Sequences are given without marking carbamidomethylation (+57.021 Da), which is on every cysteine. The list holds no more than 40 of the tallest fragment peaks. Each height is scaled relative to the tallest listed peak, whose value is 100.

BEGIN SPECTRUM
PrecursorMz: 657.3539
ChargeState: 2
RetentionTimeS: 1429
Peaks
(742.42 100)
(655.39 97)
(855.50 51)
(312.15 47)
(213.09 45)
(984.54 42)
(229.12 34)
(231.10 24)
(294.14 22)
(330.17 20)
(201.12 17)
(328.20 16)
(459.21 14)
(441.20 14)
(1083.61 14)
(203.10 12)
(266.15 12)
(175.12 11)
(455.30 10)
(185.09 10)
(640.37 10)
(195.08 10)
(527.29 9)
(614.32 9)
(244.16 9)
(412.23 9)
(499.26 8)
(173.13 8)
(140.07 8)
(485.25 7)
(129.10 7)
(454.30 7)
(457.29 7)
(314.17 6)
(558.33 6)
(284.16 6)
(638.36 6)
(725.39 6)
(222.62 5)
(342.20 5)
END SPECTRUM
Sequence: ETVELSPTGRPK
Assignment confidence: very high, 99%
Modified residues: none
Molecular formula: C56H96N16O20
Cleavages seen: 8 of 11
Stretches of unproven order: E1-T2, G9-R10, P11-K12
What each peak is: y1-H2O = 129.10, int(TV-CO) = 173.13, int(SP) = 185.09, int(TV) = 201.12, a2 = 203.10, b2-H2O = 213.09, int(VE) = 229.12, b2 = 231.10, y2 = 244.16, b3-H2O = 312.15, y6++ = 328.20, b3 = 330.17, int(VEL) = 342.20, int(PTGR) = 412.23, b4-H2O = 441.20, y4 = 457.29, b4 = 459.21, y5 = 558.33, y6-NH3 = 638.36, y6 = 655.39, y7-NH3 = 725.39, y7 = 742.42, y8 = 855.50, y9 = 984.54, y10 = 1083.61

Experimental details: Origin (species): Mus musculus. Sample details: material: male germ cells; fraction: fraction 1. Enzymatic digestion was performed using trypsin. Fragmentation by HCD; spectra measured on Q Exactive HF.